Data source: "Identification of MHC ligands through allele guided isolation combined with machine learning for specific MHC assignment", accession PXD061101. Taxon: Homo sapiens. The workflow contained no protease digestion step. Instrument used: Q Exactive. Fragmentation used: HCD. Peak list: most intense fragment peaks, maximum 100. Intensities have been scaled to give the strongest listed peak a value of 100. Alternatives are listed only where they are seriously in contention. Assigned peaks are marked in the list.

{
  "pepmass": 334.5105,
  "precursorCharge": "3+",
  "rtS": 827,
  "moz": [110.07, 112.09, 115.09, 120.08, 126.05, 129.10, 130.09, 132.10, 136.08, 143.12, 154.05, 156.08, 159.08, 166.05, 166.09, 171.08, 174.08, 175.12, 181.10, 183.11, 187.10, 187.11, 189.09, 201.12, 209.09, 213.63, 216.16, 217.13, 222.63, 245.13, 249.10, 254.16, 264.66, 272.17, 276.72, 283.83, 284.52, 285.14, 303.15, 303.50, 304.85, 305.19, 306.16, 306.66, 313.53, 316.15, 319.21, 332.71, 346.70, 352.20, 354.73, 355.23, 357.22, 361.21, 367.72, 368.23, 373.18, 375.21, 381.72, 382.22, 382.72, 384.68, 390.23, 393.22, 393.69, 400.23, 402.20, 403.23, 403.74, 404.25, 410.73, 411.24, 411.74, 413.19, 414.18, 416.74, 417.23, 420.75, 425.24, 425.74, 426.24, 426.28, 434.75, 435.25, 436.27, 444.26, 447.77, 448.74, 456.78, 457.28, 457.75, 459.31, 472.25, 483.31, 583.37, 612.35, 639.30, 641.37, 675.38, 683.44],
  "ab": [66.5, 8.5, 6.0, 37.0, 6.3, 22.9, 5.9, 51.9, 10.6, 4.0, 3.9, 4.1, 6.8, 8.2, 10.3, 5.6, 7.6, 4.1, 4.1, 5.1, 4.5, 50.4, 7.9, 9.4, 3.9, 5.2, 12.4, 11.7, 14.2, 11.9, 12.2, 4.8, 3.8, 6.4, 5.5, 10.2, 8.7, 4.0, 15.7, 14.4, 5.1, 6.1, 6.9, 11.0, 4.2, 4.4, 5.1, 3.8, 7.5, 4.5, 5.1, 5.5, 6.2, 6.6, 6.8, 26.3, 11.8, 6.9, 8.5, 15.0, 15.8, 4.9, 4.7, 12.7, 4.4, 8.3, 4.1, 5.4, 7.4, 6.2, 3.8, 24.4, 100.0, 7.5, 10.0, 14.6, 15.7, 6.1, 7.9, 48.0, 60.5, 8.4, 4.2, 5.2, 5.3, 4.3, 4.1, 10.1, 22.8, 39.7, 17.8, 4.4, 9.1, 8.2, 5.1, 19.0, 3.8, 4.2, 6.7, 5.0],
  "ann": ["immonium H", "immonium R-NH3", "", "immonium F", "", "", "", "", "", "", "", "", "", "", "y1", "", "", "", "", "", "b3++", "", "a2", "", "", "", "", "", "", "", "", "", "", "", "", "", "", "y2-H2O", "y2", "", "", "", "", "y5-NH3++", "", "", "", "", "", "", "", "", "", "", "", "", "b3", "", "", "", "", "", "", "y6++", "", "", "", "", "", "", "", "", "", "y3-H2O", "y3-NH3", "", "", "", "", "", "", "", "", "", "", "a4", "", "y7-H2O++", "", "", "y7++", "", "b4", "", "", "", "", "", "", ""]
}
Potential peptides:
  SERVVQHF [0.99]
Mods: none; Elemental formula: C44H68N14O13; Calculated mass: 1000.5090 Da; Mass error: +0.6 ppm; Backbone bonds with an ion: 6 of 7; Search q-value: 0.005; Protein: Inositol 1,4,5-trisphosphate-gated calcium channel ITPR2 (ITPR2, Q14571); Residues: 1289-1296; Organism: Homo sapiens